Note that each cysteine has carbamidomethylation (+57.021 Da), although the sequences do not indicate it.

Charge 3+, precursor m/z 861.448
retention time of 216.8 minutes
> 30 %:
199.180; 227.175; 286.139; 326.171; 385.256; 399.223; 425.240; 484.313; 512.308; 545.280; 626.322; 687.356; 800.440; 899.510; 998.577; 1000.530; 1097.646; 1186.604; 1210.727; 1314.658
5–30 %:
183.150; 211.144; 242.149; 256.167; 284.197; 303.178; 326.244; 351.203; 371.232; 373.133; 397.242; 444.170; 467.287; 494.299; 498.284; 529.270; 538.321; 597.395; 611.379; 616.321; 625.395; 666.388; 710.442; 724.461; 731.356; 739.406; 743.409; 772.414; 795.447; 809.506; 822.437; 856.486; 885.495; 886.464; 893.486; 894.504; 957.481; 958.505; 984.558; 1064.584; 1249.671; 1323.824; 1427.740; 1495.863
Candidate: DSSTALGVPLDVIQWDICNLPLR (0.90)
Monoisotopic mass: 2581.3210 Da; Order not shown by the fragments: D1-V8, P9-V12, C18-L20, P21-R23
Interpreted peaks: {"y3 +PLR": 385.256, "y6 +CNL": 772.414, "y7 +I": 885.495, "y8 +D": 1000.530, "y9 +W": 1186.604, "y10 +Q": 1314.658, "y11 +I": 1427.740, "b8": 731.356, "b4-H2O": 373.133, "b5-H2O": 444.170}

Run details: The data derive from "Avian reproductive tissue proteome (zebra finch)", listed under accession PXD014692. This one is from Taeniopygia guttata. The study characterises the germline-restricted chromosome (GRC) of the zebra finch and tests whether GRC-linked gene paralogs are translated. Testes from seven males and ovaries from two females were analysed by gel-fractionated shotgun proteomics, searching for peptides specific to GRC-linked versus autosomal paralogs. Conditions of this sample: run type: fraction series; extract: RIPA buffer protein extract, SDS-PAGE in-gel tryptic digest. Digestion of the proteins employed trypsin. Mass spectrometer: Q Exactive. Fragmentation method: HCD.